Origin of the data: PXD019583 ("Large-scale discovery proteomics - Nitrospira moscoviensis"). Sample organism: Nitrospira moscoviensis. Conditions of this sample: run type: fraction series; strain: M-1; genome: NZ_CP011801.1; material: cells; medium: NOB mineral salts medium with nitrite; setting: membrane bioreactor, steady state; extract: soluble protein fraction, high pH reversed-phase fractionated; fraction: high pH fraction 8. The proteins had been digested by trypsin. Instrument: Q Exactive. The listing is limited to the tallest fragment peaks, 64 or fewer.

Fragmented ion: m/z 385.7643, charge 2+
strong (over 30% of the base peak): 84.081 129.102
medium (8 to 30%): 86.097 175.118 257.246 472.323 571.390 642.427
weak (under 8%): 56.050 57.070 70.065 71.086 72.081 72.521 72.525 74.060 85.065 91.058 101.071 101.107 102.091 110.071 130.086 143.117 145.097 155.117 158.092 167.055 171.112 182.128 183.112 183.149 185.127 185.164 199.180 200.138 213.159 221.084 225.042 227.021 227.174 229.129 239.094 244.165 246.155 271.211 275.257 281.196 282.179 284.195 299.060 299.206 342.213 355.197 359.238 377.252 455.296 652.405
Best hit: KAVLIAR - 99%
Mods: none
Elemental formula: C35H67N11O8
Share of listed intensity explained: 64%
Bonds covered: 6 of 6
Protein match: 2-oxoacid:ferredoxin oxidoreductase, beta subunit (forB, A0A0K2G8D4)
Organism: Nitrospira moscoviensis
Measured neutral mass: 769.514 Da
Annotation: 72.08: imm V, 84.08: imm K-NH3, 86.10: imm L/I, 101.11: a(1), 158.09: y(1)-NH3, 175.12: y(1), 182.13: b(2)-H2O, 183.11: b(2)-NH3, 200.14: b(2), 229.13: y(2)-NH3, 246.16: y(2), 271.21: a(3), 281.20: b(3)-H2O, 282.18: b(3)-NH3, 284.20: internal AVL, 299.21: b(3), 342.21: y(3)-NH3, 359.24: y(3), 377.25: prec-NH3^2+, 455.30: y(4)-NH3, 472.32: y(4), 571.39: y(5), 642.43: y(6)